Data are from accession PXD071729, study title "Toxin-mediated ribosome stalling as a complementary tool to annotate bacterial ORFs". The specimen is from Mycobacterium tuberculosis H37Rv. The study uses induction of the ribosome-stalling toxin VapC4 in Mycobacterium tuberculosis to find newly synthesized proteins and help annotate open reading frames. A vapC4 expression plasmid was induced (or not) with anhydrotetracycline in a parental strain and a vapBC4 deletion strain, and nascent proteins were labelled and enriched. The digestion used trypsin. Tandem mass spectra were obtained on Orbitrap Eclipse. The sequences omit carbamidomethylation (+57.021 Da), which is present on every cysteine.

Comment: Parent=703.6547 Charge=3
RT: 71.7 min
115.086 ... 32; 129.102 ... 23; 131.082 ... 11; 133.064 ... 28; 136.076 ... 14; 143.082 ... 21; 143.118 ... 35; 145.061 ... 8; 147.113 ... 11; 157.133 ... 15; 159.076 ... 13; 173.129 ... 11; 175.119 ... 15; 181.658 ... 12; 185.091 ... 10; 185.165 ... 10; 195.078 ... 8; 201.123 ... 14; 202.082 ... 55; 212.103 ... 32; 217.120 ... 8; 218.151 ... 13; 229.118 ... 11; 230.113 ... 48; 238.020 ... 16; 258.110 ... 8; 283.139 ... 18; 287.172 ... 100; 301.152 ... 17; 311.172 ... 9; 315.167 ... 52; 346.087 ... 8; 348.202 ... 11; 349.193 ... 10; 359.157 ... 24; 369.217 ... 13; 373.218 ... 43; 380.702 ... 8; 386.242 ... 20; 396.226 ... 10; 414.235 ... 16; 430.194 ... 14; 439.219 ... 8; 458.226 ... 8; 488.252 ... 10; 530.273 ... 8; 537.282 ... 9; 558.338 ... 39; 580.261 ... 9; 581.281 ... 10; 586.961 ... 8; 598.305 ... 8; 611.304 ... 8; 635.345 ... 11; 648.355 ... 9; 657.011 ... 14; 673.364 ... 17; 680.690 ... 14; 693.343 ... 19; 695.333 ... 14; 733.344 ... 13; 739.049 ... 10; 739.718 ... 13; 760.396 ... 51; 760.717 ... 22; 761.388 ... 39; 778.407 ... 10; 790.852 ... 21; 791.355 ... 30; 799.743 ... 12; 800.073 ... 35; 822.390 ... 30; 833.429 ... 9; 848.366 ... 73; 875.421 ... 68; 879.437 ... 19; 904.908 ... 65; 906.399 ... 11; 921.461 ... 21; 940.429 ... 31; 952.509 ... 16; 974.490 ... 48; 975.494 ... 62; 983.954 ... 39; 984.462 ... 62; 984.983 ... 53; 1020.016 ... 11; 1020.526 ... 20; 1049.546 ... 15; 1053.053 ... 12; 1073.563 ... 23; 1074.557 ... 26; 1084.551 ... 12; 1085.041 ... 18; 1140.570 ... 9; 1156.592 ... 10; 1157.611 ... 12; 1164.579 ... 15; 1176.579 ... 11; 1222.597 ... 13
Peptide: AASALDDDDADKVELCAMAK
P(correct): 99%
Formula: C85H141N23O35S2
Monoisotopic mass: 2107.9402 Da
Mass error: +1.0 ppm
Bonds covered: 15 of 19
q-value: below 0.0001
Source protein: Probable acyl-CoA dehydrogenase FadE9 (fadE9, I6Y4R2)
Protein positions: 306-325
Protein's organism: Mycobacterium tuberculosis
Precursor neutral mass: 2107.942 Da
Stretches of unproven order: D8-A10, C16-A17
Assignments:
848.37	y15 2+
904.91	y16 2+
984.46	y18 2+ 13C
230.11	b3
983.95	y18 2+
212.10	b3-H2O
115.09	a2
940.43	y17 2+
791.36	y14 2+ 13C
822.39	y7
129.10	y1-H2O
790.85	y14 2+
921.46	y8
143.08	b2
386.24	a5
693.34	y6
283.14	b4-H2O
301.15	b4
414.24	b5
1164.58	y10
1049.55	y9
430.19	int DADK
201.12	y2-NH3
733.34	y13 2+
218.15	y2
147.11	y1
349.19	y3
396.23	b5-H2O
580.26	y5
346.09	int DDD
Apparently also in the isolation window: SGGIVTQEAPIHVSNVM[+15.9949]VVDSDGKPTR [z=4] - b2 145.06, y1 175.12, b3 202.08, b4 315.17, y3 373.22, y5 558.34, y6 673.36, y7 760.40, y8 875.42, y9 974.49, y10 1073.56